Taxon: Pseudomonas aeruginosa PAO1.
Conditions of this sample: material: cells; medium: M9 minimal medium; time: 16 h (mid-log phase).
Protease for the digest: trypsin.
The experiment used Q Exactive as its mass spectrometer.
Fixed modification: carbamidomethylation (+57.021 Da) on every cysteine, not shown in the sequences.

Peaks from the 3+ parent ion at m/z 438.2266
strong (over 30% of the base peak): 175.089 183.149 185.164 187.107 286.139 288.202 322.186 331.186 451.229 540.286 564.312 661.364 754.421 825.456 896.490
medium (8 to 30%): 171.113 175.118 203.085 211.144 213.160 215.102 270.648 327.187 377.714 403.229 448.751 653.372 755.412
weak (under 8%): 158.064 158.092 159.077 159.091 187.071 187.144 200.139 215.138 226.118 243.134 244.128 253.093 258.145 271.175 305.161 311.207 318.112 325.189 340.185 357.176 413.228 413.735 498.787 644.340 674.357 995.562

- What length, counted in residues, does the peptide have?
  Residue count: 12.

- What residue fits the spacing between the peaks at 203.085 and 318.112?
  The residue mass of aspartate (D) is 115.027, which matches the gap of 115.027.

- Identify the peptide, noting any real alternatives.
  MADVAATLHDLR
Probability: 0.99

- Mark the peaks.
  y1-NH3 158.092 | int. AD-CO 159.077 | int. VA 171.113 | a2 175.089 | y1 175.118 | int. AD 187.071 | int. DV-CO 187.107 | int. TL-CO 187.144 | b2 203.085 | int. DV 215.102 | int. TL 215.138 | int. AAT-H2O 226.118 | int. AAT 244.128 | int. HD 253.093 | y4(2+) 270.648 | y2-NH3 271.175 | int. ADV 286.139 | y2 288.202 | b3 318.112 | y5(2+) 327.187 | int. ADVA 357.176 | y6(2+) 377.714 | y3 403.229 | y7(2+) 413.228 | y8(2+) 448.751 | y4 540.286 | y5 653.372 | y6 754.421 | y7 825.456 | y8 896.490 | y9 995.562

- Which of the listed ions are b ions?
  b2 and b3.

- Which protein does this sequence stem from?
  Adenylosuccinate synthetase (purA, Q9HUM6), residues 202 to 213.

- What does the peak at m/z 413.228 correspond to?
  m/z 413.228 = y7(2+); the last 7 residues (ATLHDLR), charge 2+.

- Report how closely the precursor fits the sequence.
  Error in ppm: -1.9 (calculated m/z 438.2274).